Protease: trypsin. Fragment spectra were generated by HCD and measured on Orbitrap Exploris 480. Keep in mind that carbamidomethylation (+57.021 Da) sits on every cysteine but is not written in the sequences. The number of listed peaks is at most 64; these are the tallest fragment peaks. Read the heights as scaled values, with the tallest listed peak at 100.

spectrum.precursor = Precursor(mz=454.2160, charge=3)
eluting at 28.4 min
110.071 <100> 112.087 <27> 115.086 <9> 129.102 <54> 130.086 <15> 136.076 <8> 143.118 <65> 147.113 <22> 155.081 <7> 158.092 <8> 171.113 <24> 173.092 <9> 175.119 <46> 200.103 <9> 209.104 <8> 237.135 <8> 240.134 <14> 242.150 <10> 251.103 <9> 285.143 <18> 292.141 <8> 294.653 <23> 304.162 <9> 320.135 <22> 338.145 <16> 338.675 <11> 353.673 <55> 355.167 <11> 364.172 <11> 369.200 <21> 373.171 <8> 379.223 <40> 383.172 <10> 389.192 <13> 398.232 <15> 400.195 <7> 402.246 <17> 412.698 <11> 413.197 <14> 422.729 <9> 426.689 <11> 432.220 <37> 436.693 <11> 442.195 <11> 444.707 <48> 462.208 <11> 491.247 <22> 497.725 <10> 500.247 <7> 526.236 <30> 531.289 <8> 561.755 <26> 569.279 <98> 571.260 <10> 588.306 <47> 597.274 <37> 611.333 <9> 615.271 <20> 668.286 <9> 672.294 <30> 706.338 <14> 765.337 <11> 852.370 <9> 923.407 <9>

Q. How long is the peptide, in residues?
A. Its length is 12 residues.

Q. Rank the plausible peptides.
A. {"VREDDGTPTQDK": 0.99}

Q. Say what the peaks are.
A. 129.10 y1-H2O | 588.31 y5 | 672.29 b6 | 112.09 imm. R-NH3 | 294.65 y5++ | 491.25 y4 | 147.11 y1 | 615.27 b5 | 130.09 y1-NH3 | 373.17 y3-NH3 | 500.25 b4